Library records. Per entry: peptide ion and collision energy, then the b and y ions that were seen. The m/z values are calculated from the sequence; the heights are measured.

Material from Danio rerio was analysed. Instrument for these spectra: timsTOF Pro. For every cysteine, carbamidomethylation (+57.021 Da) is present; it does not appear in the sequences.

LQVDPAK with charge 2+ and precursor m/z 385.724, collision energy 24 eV
218.150|21 "y2"
242.150|22 "b2"
315.203|100 "y3"
341.218|12 "b3"
430.230|66 "y4"
456.245|15 "b4"
529.298|92 "y5"
657.357|86 "y6"

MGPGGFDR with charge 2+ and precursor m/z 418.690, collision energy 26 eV
286.122|3 "b3"
290.146|13 "y2"
343.143|16 "b4"
400.165|13 "b5"
437.214|38 "y3"
494.236|64 "y4"
551.257|66 "y5"
648.310|100 "y6"
705.331|48 "y7"

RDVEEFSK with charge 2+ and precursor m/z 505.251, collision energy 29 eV
234.145|10 "y2"
272.135|5 "b2"
371.204|8 "b3"
381.213|11 "y3"
500.246|34 "b4"
510.256|4 "y4"
629.289|100 "b5"
639.298|3 "y5"
738.367|12 "y6"
776.357|16 "b6"
853.394|1 "y7"
863.389|13 "b7"

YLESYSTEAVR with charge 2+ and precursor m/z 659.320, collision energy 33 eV
277.155|68 "b2"
345.224|98 "y3"
406.197|21 "b3"
474.267|41 "y4"
493.229|52 "b4"
575.315|9 "y5"
656.293|38 "b5"
662.347|39 "y6"
825.410|49 "y7"
912.442|60 "y8"
1041.485|100 "y9"

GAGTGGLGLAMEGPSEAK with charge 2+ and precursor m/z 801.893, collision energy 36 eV
287.135|68 "b4"
344.156|44 "b5"
401.178|17 "b6"
434.225|37 "y4"
514.262|80 "b7"
531.277|51 "y5"
571.283|42 "b8"
588.299|66 "y6"
684.367|92 "b9"
717.341|42 "y7"
755.405|78 "b10"
848.382|27 "y8"
886.445|44 "b11"
919.419|66 "y9"
1015.488|68 "b12"
1032.503|54 "y10"
1072.509|31 "b13"
1089.525|100 "y11"
1202.609|36 "y12"
1259.630|15 "y13"
1316.651|78 "y14"

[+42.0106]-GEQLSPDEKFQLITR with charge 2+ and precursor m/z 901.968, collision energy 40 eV
229.082|46 "b2"
276.167|46 "y2"
357.140|63 "b3"
389.251|41 "y3"
470.225|100 "b4"
502.335|34 "y4"
557.257|68 "b5"
630.393|49 "y5"
777.462|26 "y6"
898.379|67 "b8"
905.557|28 "y7"
1034.599|33 "y8"
1246.679|10 "y10"